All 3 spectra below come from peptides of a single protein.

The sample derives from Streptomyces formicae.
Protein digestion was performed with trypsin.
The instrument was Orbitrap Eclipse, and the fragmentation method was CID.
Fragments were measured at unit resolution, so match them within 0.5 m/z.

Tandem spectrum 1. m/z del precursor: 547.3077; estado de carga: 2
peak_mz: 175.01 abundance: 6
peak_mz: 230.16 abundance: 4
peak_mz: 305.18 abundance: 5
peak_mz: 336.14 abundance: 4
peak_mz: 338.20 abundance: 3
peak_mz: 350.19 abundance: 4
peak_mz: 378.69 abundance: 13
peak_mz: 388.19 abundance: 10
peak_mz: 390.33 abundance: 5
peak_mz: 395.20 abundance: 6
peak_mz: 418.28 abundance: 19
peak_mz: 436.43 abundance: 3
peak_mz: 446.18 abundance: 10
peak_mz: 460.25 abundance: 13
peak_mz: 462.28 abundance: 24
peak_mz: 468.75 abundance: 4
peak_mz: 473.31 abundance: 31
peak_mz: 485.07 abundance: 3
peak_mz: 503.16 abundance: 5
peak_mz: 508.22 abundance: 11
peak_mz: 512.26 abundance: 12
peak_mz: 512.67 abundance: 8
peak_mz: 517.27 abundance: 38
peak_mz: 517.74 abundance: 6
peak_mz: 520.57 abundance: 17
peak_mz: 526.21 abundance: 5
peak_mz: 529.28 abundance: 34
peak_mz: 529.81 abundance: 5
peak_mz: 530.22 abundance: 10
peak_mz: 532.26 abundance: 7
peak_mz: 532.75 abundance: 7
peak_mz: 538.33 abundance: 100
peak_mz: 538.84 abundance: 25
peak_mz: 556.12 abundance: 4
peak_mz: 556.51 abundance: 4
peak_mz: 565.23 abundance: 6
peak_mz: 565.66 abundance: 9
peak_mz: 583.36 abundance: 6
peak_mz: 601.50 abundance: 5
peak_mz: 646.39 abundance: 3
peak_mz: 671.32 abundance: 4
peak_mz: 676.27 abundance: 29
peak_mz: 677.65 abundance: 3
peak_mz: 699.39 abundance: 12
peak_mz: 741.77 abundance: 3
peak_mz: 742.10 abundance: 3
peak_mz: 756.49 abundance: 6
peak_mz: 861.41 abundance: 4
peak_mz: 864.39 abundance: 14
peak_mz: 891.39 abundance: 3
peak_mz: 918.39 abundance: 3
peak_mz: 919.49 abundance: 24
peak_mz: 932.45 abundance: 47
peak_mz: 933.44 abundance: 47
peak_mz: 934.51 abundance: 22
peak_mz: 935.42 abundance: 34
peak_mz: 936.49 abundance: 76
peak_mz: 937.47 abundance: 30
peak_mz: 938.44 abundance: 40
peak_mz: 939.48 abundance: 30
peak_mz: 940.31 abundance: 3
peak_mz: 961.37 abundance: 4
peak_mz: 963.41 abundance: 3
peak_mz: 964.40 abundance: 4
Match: [+304.2071]-ISGHGYR
Est. probability: 90%
Runners-up: none
Peaks accounted for: 175.01 = y1; 338.20 = y2; 378.69 = b5++; 390.33 = a1; 395.20 = y3; 418.28 = b1; 460.25 = b6++; 532.26 = y4; 538.33 = precursor-H2O++; 676.27 = y6; 699.39 = b4; 756.49 = b5; 919.49 = b6

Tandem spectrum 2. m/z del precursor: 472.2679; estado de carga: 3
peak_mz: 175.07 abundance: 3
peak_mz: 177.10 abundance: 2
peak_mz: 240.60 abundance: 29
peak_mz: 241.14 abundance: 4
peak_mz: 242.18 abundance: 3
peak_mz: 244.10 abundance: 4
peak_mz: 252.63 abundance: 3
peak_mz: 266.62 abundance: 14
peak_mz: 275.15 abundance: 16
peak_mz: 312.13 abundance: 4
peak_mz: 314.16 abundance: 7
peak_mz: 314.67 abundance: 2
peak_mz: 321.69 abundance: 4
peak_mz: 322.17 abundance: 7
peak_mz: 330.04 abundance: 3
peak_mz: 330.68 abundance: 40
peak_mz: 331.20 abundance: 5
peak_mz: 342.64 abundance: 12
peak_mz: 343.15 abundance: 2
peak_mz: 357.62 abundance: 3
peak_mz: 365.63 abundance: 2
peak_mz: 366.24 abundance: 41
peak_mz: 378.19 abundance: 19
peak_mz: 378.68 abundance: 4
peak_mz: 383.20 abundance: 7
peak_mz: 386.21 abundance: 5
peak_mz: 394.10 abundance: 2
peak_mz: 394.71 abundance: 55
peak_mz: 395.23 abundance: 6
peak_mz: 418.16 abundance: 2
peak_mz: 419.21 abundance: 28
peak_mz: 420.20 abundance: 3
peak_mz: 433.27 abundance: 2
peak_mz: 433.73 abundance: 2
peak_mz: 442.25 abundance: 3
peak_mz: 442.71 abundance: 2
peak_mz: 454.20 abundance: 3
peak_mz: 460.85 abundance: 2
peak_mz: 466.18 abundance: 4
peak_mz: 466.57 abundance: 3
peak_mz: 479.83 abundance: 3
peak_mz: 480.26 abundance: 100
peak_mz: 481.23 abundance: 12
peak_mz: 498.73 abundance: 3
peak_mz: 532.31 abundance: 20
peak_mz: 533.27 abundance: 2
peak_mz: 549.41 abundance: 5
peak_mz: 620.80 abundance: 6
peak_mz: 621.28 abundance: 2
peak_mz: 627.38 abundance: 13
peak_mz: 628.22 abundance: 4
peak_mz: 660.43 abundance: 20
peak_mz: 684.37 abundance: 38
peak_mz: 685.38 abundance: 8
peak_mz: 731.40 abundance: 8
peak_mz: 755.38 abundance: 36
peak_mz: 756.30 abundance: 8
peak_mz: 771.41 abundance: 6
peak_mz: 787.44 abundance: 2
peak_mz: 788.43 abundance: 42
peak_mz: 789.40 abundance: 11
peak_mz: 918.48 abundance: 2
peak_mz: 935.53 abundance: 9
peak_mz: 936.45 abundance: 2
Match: [+304.2071]-NLQAGFPAHR
Est. probability: 99%
Runners-up: none
Peaks accounted for: 175.07 = y1; 240.60 = y4++; 266.62 = b2++; 312.13 = y2; 314.16 = y5++; 330.68 = b3++; 342.64 = y6++; 366.24 = b4++ or y3-NH3; 378.19 = y7++; 383.20 = y3; 394.71 = b5++; 419.21 = b1; 420.20 = b1 isotope; 442.25 = y8++; 480.26 = y4; 481.23 = y4 isotope; 498.73 = y9++; 532.31 = b2; 533.27 = b2 isotope; 620.80 = b9++; 627.38 = y5; 628.22 = y5 isotope; 660.43 = b3; 684.37 = y6; 685.38 = y6 isotope; 731.40 = b4; 755.38 = y7; 756.30 = y7 isotope; 771.41 = b5-NH3; 788.43 = b5; 789.40 = b5 isotope; 935.53 = b6; 936.45 = b6 isotope

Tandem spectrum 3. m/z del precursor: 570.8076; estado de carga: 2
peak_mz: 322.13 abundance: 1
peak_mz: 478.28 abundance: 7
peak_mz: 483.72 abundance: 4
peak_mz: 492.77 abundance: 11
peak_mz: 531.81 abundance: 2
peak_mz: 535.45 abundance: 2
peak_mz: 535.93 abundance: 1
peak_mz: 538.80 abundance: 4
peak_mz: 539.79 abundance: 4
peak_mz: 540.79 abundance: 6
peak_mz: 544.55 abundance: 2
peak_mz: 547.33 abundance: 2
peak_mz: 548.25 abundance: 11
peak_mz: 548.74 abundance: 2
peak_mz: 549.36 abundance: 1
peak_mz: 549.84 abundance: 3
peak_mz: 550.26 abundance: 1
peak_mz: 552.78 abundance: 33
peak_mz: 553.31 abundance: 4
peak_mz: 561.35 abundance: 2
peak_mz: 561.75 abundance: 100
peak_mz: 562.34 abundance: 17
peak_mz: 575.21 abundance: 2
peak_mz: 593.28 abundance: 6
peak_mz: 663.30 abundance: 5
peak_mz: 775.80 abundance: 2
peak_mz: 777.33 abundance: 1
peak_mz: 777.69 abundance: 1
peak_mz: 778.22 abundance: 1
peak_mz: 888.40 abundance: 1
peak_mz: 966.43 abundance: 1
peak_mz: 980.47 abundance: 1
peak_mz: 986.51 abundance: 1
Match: [+304.2071]-GADDRFR
Est. probability: 95%
Runners-up: none
Peaks accounted for: 322.13 = y2; 478.28 = y3; 483.72 = b6++; 548.25 = b3; 561.75 = precursor-H2O++; 593.28 = y4; 663.30 = b4; 966.43 = b6

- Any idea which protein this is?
  D-alanyl-D-alanine carboxypeptidase (KY5_2683c, A0A291Q7J8).

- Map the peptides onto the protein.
  GADDRFR (81-87), NLQAGFPAHR (158-167), ISGHGYR (210-216).

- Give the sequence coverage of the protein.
  Of 396 residues, they cover 24 (6%).